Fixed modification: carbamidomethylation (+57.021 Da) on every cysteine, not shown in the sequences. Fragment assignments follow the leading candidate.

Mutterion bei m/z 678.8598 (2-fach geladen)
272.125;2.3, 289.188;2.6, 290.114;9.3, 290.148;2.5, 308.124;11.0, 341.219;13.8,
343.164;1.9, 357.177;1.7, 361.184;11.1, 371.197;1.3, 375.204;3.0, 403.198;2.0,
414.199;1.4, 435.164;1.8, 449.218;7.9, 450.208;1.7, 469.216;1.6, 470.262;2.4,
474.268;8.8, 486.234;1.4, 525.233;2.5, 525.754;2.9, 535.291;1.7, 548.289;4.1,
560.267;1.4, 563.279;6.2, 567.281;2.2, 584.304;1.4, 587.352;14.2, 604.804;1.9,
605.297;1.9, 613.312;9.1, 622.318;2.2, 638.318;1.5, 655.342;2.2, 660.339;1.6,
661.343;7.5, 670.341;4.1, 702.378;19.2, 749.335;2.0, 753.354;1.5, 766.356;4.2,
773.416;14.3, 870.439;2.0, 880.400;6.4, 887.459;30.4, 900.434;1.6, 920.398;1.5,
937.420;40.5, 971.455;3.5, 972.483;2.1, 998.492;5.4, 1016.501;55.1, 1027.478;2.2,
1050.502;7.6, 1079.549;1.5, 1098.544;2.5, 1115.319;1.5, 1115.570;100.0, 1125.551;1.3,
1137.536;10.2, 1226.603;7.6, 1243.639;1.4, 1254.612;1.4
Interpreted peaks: 290.148 -> y2 +DR; 361.184 -> y3 +A; 474.268 -> y4 +L; 587.352 -> y5 +L; 702.378 -> y6 +D; 773.416 -> y7 +A; 887.459 -> y8 +N; 1016.501 -> y9 +E; 1115.570 -> y10 +V; 1243.639 -> y11 +Q; 622.318 -> y11(2+); 341.219 -> b3 +LQV; 470.262 -> b4 +E; 584.304 -> b5 +N; 655.342 -> b6 +A; 870.439 -> y8-NH3; 998.492 -> y9-H2O; 1098.544 -> y10-NH3; 1226.603 -> y11-NH3; 613.312 -> y11-H2O(2+); 567.281 -> b5-NH3; 638.318 -> b6-NH3; 670.341 -> p-NH3(2+); 343.164 -> internal-VEN; 357.177 -> internal-QVE; 414.199 -> internal-VENA
Likeliest peptide: LQVENADLLADR
Probability correct: 99%
Modifications: none
Calculated monoisotopic mass: 1355.7045 Da
Matched intensity: 66%
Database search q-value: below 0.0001
Precursor neutral mass: 1355.705 Da
Order not fixed by the main ion series: D11-R12

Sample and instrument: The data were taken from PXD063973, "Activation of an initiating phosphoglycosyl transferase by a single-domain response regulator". The sample derives from Myxococcus xanthus DK 1622. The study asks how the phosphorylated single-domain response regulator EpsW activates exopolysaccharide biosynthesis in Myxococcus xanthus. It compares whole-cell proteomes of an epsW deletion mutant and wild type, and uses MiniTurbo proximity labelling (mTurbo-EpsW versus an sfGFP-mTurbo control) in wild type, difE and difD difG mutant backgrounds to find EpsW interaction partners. Cleaved with trypsin. Instrument and fragmentation method: Orbitrap Exploris 480, HCD.